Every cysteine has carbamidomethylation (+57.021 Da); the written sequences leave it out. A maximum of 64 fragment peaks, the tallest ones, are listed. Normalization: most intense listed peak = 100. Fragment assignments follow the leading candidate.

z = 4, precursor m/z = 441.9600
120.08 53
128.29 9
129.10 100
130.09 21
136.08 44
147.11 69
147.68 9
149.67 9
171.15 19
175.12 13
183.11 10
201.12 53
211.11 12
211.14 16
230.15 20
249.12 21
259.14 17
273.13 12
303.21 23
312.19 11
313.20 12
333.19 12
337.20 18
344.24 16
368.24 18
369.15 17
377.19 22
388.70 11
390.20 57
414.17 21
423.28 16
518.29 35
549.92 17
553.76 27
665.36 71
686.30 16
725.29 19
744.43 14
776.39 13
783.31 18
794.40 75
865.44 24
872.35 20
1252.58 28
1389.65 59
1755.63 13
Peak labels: 120.08 immonium F, 129.10 y1-H2O, 130.09 y1-NH3, 147.11 y1, 201.12 a2, 211.11 b2-H2O, 333.19 y5^2, 388.70 y6-H2O^2, 390.20 y3, 414.17 internal EFH, 518.29 y4, 665.36 y5, 776.39 y6-H2O, 794.40 y6, 865.44 y7, 1252.58 y11, 1389.65 y12
Possible identities:
#1 VEFHGNDTAEFKNEK (99%)
Modified residues: none
Molecular formula: C77H113N21O27
Theoretical neutral mass: 1763.8115 Da
Precursor error: -0.3 ppm
Intensity explained: 59%
Cleavages seen: 8 of 14
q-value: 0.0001
Protein match: WW domain-binding protein 2 (LOC113496872, A0A7E5VUV8)
Position in protein: 29-43
Species: Trichoplusia ni
Measured neutral mass: 1763.811 Da

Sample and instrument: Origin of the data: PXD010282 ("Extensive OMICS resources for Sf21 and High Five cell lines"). Species listed for the study: Spodoptera frugiperda and Trichoplusia ni. Conditions of this sample: strain: High Five; material: cells; extract: tryptic peptides, high pH reversed-phase prefractionated; method: MaxQuant Andromeda peak list, HCD FTMS. Protease: trypsin. Multiply charged fragments may be listed at their singly charged m/z, since the data were charge-deconvoluted.